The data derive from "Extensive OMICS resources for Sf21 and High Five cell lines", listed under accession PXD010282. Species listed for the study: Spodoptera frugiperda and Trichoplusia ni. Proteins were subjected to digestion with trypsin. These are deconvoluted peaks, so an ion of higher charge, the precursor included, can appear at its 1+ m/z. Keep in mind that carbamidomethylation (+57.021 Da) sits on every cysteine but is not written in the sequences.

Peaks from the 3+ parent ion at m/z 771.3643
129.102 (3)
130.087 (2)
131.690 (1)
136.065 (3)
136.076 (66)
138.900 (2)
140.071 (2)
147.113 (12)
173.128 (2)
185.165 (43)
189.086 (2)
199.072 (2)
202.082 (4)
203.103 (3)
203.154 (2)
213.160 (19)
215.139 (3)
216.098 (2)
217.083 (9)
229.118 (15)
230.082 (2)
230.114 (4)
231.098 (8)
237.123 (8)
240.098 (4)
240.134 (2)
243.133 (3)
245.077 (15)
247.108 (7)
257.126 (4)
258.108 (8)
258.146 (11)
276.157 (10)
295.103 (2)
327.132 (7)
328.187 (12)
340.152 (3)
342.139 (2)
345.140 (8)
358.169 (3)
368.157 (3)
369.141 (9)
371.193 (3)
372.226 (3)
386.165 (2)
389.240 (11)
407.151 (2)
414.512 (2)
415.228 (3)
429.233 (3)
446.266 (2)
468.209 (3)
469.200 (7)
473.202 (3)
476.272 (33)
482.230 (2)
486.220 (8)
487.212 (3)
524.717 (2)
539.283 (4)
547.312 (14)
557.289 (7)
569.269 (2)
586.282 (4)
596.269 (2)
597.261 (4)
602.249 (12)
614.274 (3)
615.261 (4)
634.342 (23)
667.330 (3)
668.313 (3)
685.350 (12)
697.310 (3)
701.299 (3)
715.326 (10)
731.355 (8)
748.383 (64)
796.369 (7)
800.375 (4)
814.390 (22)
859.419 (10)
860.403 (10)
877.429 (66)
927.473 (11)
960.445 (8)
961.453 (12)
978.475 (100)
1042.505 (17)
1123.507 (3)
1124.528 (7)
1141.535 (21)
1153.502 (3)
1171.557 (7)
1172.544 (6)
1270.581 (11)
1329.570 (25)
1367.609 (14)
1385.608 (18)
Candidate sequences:
- VIDTQQELDEYTENSASLEK, 0.99
PTMs: none
Precursor error: +0.3 ppm
Share of listed intensity explained: 80%
Precursor neutral mass: 2311.071 Da
Order not shown by the fragments: V1-I2
Identified fragments: 147.113 = y1 | 276.157 = y2 | 389.240 = y3 | 476.272 = y4 | 547.312 = y5 | 634.342 = y6 | 748.383 = y7 | 877.429 = y8 | 978.475 = y9 | 1141.535 = y10 | 1270.581 = y11 | 1385.608 = y12 | 213.160 = b2 | 328.187 = b3 | 429.233 = b4 | 557.289 = b5 | 685.350 = b6 | 814.390 = b7 | 927.473 = b8 | 1042.505 = b9 | 1171.557 = b10 | 129.102 = y1-H2O | 130.087 = y1-NH3 | 258.146 = y2-H2O | 731.355 = y7-NH3 | 859.419 = y8-H2O | 860.403 = y8-NH3 | 961.453 = y9-NH3 | 1367.609 = y12-H2O | 539.283 = b5-H2O | 185.165 = a2 | 189.086 = int(DT-CO) | 199.072 = int(DT-H2O) | 202.082 = int(NS) | 203.103 = int(TE-CO) | 215.139 = int(EL-CO) | 217.083 = int(DT) | 229.118 = int(ID) | 230.114 = int(TQ) | 231.098 = int(TE) | 240.098 = int(QE-H2O) | 243.133 = int(EL) | 245.077 = int(DE) | 257.126 = int(QQ) | 258.108 = int(QE) | 327.132 = int(DTQ-H2O) | 345.140 = int(DTQ) | 368.157 = int(QQE-H2O) | 371.193 = int(QEL) | 386.165 = int(QQE) | 473.202 = int(DTQQ) | 486.220 = int(QELD) | 487.212 = int(TQQE) | 136.076 = Y immonium